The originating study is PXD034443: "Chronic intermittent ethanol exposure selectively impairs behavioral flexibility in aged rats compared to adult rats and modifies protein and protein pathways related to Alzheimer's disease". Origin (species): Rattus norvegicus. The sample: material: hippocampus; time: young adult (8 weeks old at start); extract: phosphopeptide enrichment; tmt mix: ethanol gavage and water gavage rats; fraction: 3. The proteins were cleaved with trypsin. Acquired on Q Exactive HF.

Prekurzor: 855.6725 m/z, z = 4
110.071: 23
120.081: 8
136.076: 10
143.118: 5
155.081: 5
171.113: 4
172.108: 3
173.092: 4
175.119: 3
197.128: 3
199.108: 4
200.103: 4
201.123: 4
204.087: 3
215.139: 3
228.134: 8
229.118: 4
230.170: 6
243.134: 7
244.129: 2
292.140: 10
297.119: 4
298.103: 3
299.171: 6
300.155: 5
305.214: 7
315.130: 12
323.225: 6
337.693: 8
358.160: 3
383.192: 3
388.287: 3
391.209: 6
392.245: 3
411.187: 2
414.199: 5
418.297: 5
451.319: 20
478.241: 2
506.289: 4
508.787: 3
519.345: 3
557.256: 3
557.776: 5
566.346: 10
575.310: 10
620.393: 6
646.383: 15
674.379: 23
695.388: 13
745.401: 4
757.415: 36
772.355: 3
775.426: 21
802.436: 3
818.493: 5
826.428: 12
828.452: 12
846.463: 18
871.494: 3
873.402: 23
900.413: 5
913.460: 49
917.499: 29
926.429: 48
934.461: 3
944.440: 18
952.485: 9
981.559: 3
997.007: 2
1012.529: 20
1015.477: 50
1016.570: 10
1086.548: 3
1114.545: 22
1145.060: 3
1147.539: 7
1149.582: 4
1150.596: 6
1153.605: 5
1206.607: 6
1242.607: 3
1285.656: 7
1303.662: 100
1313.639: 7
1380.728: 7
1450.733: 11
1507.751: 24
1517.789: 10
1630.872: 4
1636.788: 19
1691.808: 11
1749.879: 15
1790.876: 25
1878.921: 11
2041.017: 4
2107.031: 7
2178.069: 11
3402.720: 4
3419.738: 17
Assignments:
110.07: immonium H
120.08: immonium F
143.12: int AV-CO
155.08: int PG
171.11: int AV
172.11: int QA-CO
173.09: int TA
200.10: int QA
201.12: int VT
215.14: int LE-CO
228.13: int VQ
229.12: int DL
243.13: int LE
244.13: int TAA
292.14: int PGH
299.17: int AVQ
300.16: int ADL
305.21: cleaved tag
315.13: int QAD
358.16: int DLE
391.21: int PGHV
392.25: b1
414.20: int VQAD
451.32: y1
478.24: int PGHVS
506.29: b2
566.35: y2
674.38: b4-H3PO4
695.39: y3
772.36: b4
775.43: b5-H3PO4
826.43: y4
846.46: b6-H3PO4
873.40: b5
913.46: y5
917.50: b7-H3PO4
926.43: b6-H2O
944.44: b6
1012.53: y6
1015.48: b7
1016.57: b8-H3PO4
1086.55: a8
1114.55: b8
1145.06: y18-NH3^2
1149.58: y7
1206.61: y8
1242.61: b9
1285.66: y9-H2O
1303.66: y9
1313.64: b10
1450.73: y10
1507.75: y11
1636.79: y12
1749.88: y13
1878.92: y14
2107.03: y16
2178.07: y17
Putative peptide: [TMTpro]-SNS[Phospho]VTAAVQADLELEGFPGHVSMEDK[TMTpro] (prob. 0.99)
PTMs: a TMTpro tag on the N-terminus, phosphorylation on S3 and a TMTpro tag on K26
Theoretical neutral mass: 3418.6613 Da
Precursor mass error: -0.1 ppm
Share of listed intensity explained: 72%
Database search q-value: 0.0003